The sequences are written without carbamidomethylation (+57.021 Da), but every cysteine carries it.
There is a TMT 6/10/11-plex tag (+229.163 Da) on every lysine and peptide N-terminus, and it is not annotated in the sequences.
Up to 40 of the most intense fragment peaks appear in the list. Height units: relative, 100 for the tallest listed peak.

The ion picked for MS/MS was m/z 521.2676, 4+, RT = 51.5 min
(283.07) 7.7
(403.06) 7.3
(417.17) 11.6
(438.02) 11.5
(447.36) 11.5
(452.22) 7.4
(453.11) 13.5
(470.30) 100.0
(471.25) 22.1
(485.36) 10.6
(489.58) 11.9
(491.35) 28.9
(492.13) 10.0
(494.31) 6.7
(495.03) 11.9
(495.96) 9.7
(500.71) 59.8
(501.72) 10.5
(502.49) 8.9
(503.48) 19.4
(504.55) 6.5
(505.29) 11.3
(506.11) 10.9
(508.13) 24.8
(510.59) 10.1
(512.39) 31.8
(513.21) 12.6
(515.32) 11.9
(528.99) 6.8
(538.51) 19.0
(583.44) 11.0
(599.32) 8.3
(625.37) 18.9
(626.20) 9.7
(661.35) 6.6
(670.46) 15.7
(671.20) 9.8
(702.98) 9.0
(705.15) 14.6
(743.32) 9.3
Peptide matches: {"GQPSPHPQGSHCLPTPR": "fairly confident"}
Modifications: only the fixed ones
Explained intensity: 48%
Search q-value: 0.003
Observed mass: 2081.041 Da
Annotated peaks:
(283.07) 7.7 <none>
(403.06) 7.3 <none>
(417.17) 11.6 <none>
(438.02) 11.5 <none>
(447.36) 11.5 <none>
(452.22) 7.4 <y4-H2O>
(453.11) 13.5 <none>
(470.30) 100.0 <y4>
(471.25) 22.1 <y4+i>
(485.36) 10.6 <none>
(489.58) 11.9 <none>
(491.35) 28.9 <none>
(492.13) 10.0 <none>
(494.31) 6.7 <b3-H2O>
(495.03) 11.9 <none>
(495.96) 9.7 <none>
(500.71) 59.8 <b12³⁺>
(501.72) 10.5 <none>
(502.49) 8.9 <none>
(503.48) 19.4 <none>
(504.55) 6.5 <none>
(505.29) 11.3 <none>
(506.11) 10.9 <none>
(508.13) 24.8 <none>
(510.59) 10.1 <none>
(512.39) 31.8 <b3>
(513.21) 12.6 <b3+i>
(515.32) 11.9 <none>
(528.99) 6.8 <none>
(538.51) 19.0 <none>
(583.44) 11.0 <y5>
(599.32) 8.3 <b4>
(625.37) 18.9 <y11²⁺>
(626.20) 9.7 <none>
(661.35) 6.6 <b11-H2O²⁺>
(670.46) 15.7 <b11²⁺>
(671.20) 9.8 <none>
(702.98) 9.0 <none>
(705.15) 14.6 <none>
(743.32) 9.3 <y6>

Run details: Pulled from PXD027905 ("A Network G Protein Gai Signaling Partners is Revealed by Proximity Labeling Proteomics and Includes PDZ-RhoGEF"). The sample is from Homo sapiens. Protease for the digest: trypsin. The spectra come from Orbitrap Fusion, and fragmentation was by CID. Fragment tolerance: 0.5 m/z.